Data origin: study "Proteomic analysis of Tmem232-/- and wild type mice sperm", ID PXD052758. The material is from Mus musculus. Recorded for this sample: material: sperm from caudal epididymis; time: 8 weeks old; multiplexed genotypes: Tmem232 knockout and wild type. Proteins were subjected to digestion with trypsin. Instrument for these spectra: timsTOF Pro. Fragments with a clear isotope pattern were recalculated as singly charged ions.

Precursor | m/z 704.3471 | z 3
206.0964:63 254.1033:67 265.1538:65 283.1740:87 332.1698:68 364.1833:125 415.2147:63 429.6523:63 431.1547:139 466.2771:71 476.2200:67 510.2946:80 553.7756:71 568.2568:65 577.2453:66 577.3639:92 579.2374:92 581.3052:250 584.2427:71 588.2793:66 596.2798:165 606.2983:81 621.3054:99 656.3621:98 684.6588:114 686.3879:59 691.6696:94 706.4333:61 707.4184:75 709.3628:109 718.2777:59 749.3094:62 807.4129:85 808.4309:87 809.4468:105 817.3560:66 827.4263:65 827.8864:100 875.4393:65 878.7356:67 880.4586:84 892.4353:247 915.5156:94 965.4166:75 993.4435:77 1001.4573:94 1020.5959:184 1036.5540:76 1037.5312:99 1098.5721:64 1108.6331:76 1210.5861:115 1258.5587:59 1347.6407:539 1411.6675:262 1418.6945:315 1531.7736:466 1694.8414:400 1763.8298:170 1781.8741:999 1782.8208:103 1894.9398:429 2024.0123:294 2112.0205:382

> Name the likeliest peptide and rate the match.
SELSYLAHNLC[Carbamidomethyl]EIDKYR - confident

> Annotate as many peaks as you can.
1781.8741 -> y14 | 1347.6407 -> y10 | 1531.7736 -> y12 | 1894.9398 -> y15 | 1694.8414 -> y13 | 1418.6945 -> y11 | 2024.0123 -> y16 | 581.3052 -> y4 | 1763.8298 -> y14-H2O | 1210.5861 -> y9 | 466.2771 -> y3

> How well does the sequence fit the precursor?
Against the calculated m/z of 704.3457, the error is +2.0 ppm.